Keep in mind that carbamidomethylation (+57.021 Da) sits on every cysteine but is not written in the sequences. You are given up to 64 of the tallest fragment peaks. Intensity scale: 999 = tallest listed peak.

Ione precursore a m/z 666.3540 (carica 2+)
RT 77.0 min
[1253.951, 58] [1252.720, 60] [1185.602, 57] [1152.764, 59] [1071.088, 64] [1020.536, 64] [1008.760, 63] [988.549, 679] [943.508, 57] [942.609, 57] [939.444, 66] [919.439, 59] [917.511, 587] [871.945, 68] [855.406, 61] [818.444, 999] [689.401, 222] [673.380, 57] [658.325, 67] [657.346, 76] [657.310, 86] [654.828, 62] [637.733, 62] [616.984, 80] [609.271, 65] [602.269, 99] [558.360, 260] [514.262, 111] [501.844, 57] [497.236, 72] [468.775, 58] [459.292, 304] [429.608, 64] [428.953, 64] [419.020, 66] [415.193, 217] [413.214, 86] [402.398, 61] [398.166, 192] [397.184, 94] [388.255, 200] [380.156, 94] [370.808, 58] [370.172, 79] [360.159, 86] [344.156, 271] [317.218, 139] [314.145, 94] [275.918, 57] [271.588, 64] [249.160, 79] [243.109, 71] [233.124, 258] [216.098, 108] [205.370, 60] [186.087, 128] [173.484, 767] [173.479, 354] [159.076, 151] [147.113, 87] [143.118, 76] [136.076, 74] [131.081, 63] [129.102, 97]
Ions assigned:
y1	147.11
y3	317.22
y4	388.26
y5	459.29
y6	558.36
y7	689.40
y8	818.44
y9	917.51
y10	988.55
b2	159.08
b3	216.10
b4	344.16
b5	415.19
b6	514.26
b13	1185.60
y1-18	129.10
b5-18	397.18
b5-17	398.17
b6-17	497.24
b9-18	855.41
a2	131.08
prec-18^2	657.35
internal GQ	186.09
internal GGQ	243.11
internal GGQA	314.15
internal VEM	360.16
Peptide matches:
  TGGQAVEMVAAGLK (prob. 99%)
Modifications: none
Explained intensity: 59%
Bond coverage: 11 of 13
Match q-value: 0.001

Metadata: The specimen is from Chlamydomonas reinhardtii. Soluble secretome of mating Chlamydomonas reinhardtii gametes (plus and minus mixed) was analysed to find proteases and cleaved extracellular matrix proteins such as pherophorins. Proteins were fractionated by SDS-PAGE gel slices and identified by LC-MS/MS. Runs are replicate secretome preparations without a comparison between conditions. Conditions of this sample: material: soluble secretome of mating gametes; extract: SDS-PAGE gel slice, tryptic digest. For digestion, trypsin was used. The fragmentation method was HCD, and the measurements were made on Orbitrap Fusion.